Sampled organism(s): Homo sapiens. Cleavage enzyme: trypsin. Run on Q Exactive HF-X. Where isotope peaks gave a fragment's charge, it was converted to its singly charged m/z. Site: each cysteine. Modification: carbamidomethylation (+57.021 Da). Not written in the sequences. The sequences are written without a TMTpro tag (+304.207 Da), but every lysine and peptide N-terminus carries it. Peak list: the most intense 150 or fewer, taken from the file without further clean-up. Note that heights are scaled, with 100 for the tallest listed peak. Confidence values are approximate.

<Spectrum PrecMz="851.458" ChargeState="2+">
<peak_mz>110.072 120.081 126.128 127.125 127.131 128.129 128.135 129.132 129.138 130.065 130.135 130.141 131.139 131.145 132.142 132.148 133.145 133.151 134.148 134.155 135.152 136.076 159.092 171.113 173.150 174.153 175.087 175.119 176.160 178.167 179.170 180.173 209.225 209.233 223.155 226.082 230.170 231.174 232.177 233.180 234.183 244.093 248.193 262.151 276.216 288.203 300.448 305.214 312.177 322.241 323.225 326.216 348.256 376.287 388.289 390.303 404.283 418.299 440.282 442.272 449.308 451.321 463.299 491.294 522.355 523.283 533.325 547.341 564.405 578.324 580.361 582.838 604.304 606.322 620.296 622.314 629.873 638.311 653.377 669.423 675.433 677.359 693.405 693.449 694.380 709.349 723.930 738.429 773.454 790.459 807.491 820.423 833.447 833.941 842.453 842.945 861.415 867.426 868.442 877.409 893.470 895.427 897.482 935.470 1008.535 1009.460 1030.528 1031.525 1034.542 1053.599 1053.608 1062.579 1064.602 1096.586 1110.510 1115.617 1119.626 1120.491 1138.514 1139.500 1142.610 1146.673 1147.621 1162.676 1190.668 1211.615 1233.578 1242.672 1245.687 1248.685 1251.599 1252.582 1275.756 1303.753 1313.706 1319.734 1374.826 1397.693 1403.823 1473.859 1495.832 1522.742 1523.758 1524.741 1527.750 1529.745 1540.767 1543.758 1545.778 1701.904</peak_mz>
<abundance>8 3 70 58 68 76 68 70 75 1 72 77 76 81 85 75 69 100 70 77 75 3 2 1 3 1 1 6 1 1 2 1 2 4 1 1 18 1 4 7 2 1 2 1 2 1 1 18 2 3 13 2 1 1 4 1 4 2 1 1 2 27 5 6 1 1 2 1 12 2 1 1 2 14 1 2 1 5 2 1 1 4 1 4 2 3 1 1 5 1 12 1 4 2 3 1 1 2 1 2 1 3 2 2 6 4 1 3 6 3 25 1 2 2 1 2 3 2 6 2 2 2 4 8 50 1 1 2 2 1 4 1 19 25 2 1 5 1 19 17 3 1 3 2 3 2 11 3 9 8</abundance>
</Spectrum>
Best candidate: unassigned